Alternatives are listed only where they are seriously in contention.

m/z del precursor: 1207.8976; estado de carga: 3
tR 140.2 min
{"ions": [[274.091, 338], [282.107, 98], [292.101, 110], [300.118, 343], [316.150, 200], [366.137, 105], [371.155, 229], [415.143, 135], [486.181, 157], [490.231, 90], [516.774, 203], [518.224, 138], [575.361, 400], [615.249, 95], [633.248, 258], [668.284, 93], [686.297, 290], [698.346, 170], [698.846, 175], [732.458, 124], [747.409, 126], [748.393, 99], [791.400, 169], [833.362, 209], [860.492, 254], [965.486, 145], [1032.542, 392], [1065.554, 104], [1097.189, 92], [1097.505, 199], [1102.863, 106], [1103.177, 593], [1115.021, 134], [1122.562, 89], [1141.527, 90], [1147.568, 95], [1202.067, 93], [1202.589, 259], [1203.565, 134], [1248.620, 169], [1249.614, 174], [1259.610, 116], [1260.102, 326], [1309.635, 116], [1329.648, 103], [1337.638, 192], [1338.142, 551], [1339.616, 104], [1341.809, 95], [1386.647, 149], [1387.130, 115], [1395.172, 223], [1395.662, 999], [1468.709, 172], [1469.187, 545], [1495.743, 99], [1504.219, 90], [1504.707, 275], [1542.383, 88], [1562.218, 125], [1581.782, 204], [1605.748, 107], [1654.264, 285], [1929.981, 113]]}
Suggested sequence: unassigned

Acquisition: The study's record names Homo sapiens and Mus musculus. The protein sample was treated with trypsin for digestion. Analysis was carried out on Q Exactive.